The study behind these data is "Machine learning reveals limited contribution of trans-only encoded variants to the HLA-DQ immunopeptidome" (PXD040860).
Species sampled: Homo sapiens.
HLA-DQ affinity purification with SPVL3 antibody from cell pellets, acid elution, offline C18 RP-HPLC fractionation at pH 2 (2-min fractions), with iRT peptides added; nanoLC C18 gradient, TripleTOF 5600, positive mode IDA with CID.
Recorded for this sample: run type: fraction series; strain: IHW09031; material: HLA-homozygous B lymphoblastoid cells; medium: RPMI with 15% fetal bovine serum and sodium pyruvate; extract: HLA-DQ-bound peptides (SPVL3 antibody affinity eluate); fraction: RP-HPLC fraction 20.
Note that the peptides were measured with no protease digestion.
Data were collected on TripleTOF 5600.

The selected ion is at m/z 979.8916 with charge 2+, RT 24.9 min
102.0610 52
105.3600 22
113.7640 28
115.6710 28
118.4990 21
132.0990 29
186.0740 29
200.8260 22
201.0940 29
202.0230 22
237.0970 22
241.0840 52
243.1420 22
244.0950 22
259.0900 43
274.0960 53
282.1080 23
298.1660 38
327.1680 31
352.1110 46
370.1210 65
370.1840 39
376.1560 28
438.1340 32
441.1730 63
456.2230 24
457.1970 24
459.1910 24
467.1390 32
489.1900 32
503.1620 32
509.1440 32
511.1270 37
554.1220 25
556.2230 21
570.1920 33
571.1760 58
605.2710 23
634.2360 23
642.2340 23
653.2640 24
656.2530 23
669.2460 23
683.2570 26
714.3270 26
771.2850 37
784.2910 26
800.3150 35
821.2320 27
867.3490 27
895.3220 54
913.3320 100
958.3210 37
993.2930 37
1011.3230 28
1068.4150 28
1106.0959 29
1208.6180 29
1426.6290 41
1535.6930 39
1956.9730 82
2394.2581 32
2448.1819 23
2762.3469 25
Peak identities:
* 132.0990 = y1
* 634.2360 = y5
* 241.0840 = b2
* 370.1210 = b3
* 441.1730 = b4
* 784.2910 = b7
* 913.3320 = b8
* 352.1110 = b3-H2O
* 895.3220 = b8-H2O
* 1011.3230 = b9-NH3
* 503.1620 = internal-EEED
Hits:
* [Gln->pyro-Glu]-QEEADNNEDPSIEEEDL | 90%
Mods: cyclisation to pyroglutamate on the N-terminus
Molecular formula: C78H115N19O40
Theoretical neutral mass: 1957.7549 Da
Precursor error: +7.0 ppm
Explained intensity: 24%
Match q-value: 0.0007
Protein: Keratinocyte-associated transmembrane protein 2 (KCT2, Q8NC54)
Location: 113-129
Observed mass: 1957.769 Da
Order not shown by the fragments: Q1-E2, D5-N7, D9-I12, E13-D16